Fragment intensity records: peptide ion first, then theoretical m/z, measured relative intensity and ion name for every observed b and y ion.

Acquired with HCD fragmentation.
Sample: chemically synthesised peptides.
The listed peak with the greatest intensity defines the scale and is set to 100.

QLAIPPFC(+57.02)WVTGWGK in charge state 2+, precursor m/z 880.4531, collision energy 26
<pre>
147.113 1 y1+,
204.134 2 y2+,
242.150 34 b2+,
313.187 68 b3+,
426.271 30 b4+,
548.283 3 y5+,
667.821 46 y11++,
724.363 2 y12++,
1237.582 3 y10+,
1334.635 100 y11+,
1447.719 2 y12+,
1518.756 3 y13+
</pre>

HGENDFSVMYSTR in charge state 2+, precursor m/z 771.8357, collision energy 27
<pre>
175.119 7 y1+,
195.088 59 b2+,
276.167 4 y2+,
324.130 20 b3+,
363.199 11 y3+,
438.173 9 b4+,
526.262 14 y4+,
553.200 35 b5+,
657.302 22 y5+,
700.269 12 b6+,
703.306 3 y12++,
756.371 12 y6+,
787.301 7 b7+,
843.403 28 y7+,
886.369 7 b8+,
990.471 43 y8+,
1017.409 10 b9+,
1105.498 15 y9+,
1180.473 8 b10+,
1219.541 35 y10+,
1348.584 52 y11+,
1405.605 100 y12+
</pre>

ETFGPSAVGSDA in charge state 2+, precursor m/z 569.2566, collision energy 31
<pre>
205.082 100 y2+,
231.098 8 b2+,
292.114 13 y3+,
349.135 26 y4+,
435.187 2 b4+,
448.204 22 y5+,
519.241 4 y6+,
606.273 2 y7+,
619.272 2 b6+,
690.309 26 b7+,
703.326 7 y8+,
760.347 4 y9+,
789.378 11 b8+,
846.399 5 b9+
</pre>

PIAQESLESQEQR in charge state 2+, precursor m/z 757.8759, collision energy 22
<pre>
175.119 26 y1+,
211.144 51 b2+,
282.181 47 b3+,
303.178 26 y2+,
410.240 34 b4+,
539.282 50 b5+,
647.311 64 y5+,
652.807 41 y11++,
709.350 23 y12++,
776.353 55 y6+,
868.441 40 b8+,
976.469 63 y8+,
1105.512 54 y9+,
1233.571 34 y10+,
1304.608 100 y11+
</pre>

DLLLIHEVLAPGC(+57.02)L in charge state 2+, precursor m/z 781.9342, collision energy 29
<pre>
132.102 1 y1+,
229.118 2 b2+,
292.133 17 y2+,
342.202 3 b3+,
349.154 5 y3+,
446.207 100 y4+,
455.286 4 b4+,
467.274 1 b8++,
517.244 18 y5+,
523.816 1 b9++,
559.334 1 b10++,
568.370 2 b5+,
630.328 1 y6+,
705.429 6 b6+,
834.472 15 b7+,
933.540 21 b8+,
995.498 1 y9+,
1046.625 27 b9+,
1108.582 1 y10+,
1117.662 44 b10+,
1271.736 1 b12+
</pre>

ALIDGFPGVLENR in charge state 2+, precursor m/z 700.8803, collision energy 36
<pre>
175.119 16 y1+,
185.128 30 b2+,
289.162 18 y2+,
392.719 8 y7++,
531.289 12 y4+,
687.378 10 y6+,
784.431 100 y7+,
931.500 12 y8+,
988.521 47 y9+,
1103.548 39 y10+,
1216.632 11 y11+
</pre>

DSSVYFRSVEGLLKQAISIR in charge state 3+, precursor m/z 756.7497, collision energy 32
<pre>
175.119 26 y1+,
203.066 13 b2+,
244.663 1 y4++,
288.203 5 y2+,
290.098 12 b3+,
344.211 3 y6++,
375.235 25 y3+,
389.167 9 b4+,
408.259 47 y7++,
428.203 1 b7++,
464.801 16 y8++,
471.719 1 b8++,
488.319 25 y4+,
521.254 1 b9++,
521.343 3 y9++,
549.853 23 y10++,
552.230 2 b5+,
559.356 58 y5+,
585.775 2 b10++,
614.286 5 b11++,
614.375 3 y11++,
663.909 1 y12++,
670.828 2 b12++,
687.415 100 y6+,
699.298 1 b6+,
707.425 3 y13++,
727.370 1 b13++,
785.475 3 y14++,
791.417 1 b14++,
815.510 42 y7+,
855.446 9 b15++,
859.010 9 y15++,
890.965 3 b16++,
928.594 12 y8+,
940.541 24 y16++,
942.432 1 b8+,
947.507 1 b17++,
990.075 7 y17++,
1033.591 9 y18++,
1041.500 3 b9+,
1047.565 1 b19++,
1077.108 1 y19++,
1098.699 2 y10+,
1170.543 3 b10+,
1227.564 2 b11+,
1340.648 1 b12+
</pre>

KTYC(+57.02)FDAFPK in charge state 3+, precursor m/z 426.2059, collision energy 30
<pre>
147.113 37 y1+,
230.150 7 b2+,
244.166 100 y2+,
391.234 16 y3+,
393.213 9 b3+,
462.271 24 y4+,
553.244 21 b4+,
577.298 30 y5+,
700.312 3 b5+,
724.366 8 y6+,
815.339 4 b6+
</pre>

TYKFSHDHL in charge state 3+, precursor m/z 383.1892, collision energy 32
<pre>
132.102 36 y1+,
261.127 12 y4++,
265.118 7 b2+,
269.161 100 y2+,
304.643 6 y5++,
378.177 12 y6++,
384.188 59 y3+,
442.225 28 y7++,
521.247 44 y4+,
523.756 6 y8++,
540.282 5 b4+,
608.279 73 y5+,
755.347 100 y6+,
879.400 6 b7+,
883.442 8 y7+
</pre>

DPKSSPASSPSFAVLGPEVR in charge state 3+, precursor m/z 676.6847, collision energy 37
<pre>
175.119 12 y1+,
202.119 1 y3++,
213.087 2 b2+,
250.645 3 y4++,
274.187 27 y2+,
306.653 2 b6++,
341.182 2 b3+,
342.172 2 b7++,
428.214 4 b4+,
429.204 1 b9++,
500.283 25 y4+,
515.246 7 b5+,
521.246 1 b11++,
557.304 100 y5+,
612.299 2 b6+,
630.299 5 b13++,
670.388 62 y6+,
683.336 8 b7+,
769.457 30 y7+,
840.494 23 y8+,
844.436 1 y17++,
857.400 14 b9+,
927.468 1 b19++,
987.562 10 y9+,
1041.485 4 b11+,
1074.594 9 y10+,
1171.647 5 y11+,
1258.679 1 y12+,
1259.590 3 b13+
</pre>

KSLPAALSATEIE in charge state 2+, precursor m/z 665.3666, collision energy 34
<pre>
148.060 93 y1+,
216.134 4 b2+,
261.145 100 y2+,
284.676 1 b6++,
329.218 22 b3+,
341.218 5 b7++,
384.734 10 b8++,
390.187 3 y3+,
420.253 1 b9++,
470.777 7 b10++,
491.235 2 y4+,
497.308 6 b5+,
562.272 1 y5+,
568.345 23 b6+,
649.304 1 y6+,
681.429 31 b7+,
762.388 1 y7+,
768.461 11 b8+,
839.499 14 b9+,
940.546 12 b10+,
1001.515 2 y10+,
1069.589 50 b11+,
1182.673 2 b12+
</pre>

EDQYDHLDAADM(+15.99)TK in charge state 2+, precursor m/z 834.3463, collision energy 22
<pre>
373.135 14 b3+,
395.196 40 y3+,
510.223 12 y4+,
652.297 20 y6+,
712.312 100 y12++,
767.324 42 y7+,
769.825 14 y13++,
880.408 32 y8+,
901.369 21 b7+,
1016.396 38 b8+,
1017.467 17 y9+,
1132.494 14 y10+,
1273.497 14 b11+,
1295.557 14 y11+
</pre>